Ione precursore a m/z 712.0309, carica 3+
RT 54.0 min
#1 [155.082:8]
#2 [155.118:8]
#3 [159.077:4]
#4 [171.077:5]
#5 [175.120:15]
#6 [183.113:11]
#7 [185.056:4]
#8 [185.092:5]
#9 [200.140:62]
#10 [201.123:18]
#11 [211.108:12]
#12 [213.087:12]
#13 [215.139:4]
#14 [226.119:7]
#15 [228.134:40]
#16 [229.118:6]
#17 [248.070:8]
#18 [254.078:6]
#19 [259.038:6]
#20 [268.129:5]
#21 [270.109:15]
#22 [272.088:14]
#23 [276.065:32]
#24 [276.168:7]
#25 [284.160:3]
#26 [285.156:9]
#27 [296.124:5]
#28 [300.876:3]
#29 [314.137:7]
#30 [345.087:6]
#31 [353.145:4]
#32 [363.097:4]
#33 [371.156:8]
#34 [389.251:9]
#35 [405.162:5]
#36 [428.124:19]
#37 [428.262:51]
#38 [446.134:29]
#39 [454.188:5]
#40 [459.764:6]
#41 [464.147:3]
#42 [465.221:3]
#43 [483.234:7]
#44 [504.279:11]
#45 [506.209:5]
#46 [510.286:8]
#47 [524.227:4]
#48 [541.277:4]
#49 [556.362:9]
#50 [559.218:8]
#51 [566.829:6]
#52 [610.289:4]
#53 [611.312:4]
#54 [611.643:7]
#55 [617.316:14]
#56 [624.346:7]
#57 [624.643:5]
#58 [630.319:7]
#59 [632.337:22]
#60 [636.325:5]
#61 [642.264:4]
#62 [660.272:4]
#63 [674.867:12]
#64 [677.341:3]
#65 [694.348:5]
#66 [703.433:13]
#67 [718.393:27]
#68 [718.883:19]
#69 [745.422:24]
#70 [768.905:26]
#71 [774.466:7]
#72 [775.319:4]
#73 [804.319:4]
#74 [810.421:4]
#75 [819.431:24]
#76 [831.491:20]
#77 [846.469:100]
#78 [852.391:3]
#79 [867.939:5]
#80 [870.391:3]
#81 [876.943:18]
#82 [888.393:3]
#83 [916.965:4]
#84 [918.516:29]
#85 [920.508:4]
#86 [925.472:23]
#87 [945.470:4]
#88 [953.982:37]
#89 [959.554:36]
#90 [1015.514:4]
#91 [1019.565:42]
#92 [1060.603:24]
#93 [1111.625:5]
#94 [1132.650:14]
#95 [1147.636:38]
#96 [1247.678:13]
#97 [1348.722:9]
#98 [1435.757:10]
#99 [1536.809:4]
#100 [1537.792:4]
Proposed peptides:
  NLGPN(deam)TTSTN(deam)ITSGAFKPGVR [high]
PTMs: deamidation on N5 and deamidation on N10
Molecular formula: C91H148N26O33
Mass error: +0.3 ppm
Cleavages seen: 17 of 20
Taxon: Cricetulus griseus
Precursor neutral mass: 2133.071 Da
Order not fixed by the main ion series: N1-L2, P18-V20
Assignments: internal-GP at 155.082, y1 at 175.120, internal-PN(deam)-CO at 185.092, a2 at 200.140, internal-N(deam)I-CO at 201.123, b2-NH3 at 211.108, internal-PN(deam) at 213.087, internal-IT at 215.139, b2 at 228.134, internal-N(deam)I at 229.118, b3-NH3 at 268.129, internal-GPN(deam) at 270.109, b3 at 285.156, internal-PN(deam)T-H2O at 296.124, internal-PN(deam)T at 314.137, internal-GPN(deam)T at 371.156, internal-N(deam)TTS at 405.162, y4 at 428.262, y9 2+ at 459.764, y10 2+ at 510.286, y5 at 556.362, y11 2+ at 566.829, y18 3+ at 617.316, y12 2+ at 624.346, y19 3+ at 636.325, y13 2+ at 674.867, y6 at 703.433, y15 2+ at 768.905, y7 at 774.466, y16-H2O 2+ at 810.421, y16 2+ at 819.431, y8 at 831.491, y17-H2O 2+ at 867.939, b9-NH3 at 870.391, y17 2+ at 876.943, y18-NH3 2+ at 916.965, y9 at 918.516, y18 2+ at 925.472, y19-NH3 2+ at 945.470, y19 2+ at 953.982, y10 at 1019.565, y11 at 1132.650, y12 at 1247.678, y13 at 1348.722, y14 at 1435.757, y15 at 1536.809

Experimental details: Species: Cricetulus griseus. The sample: strain: CHO cells; material: cells; extract: cell surface capture N-glycopeptides (biotin hydrazide, streptavidin, PNGaseF release). Digest: trypsin. Measurements were performed with Q Exactive HF-X as the instrument.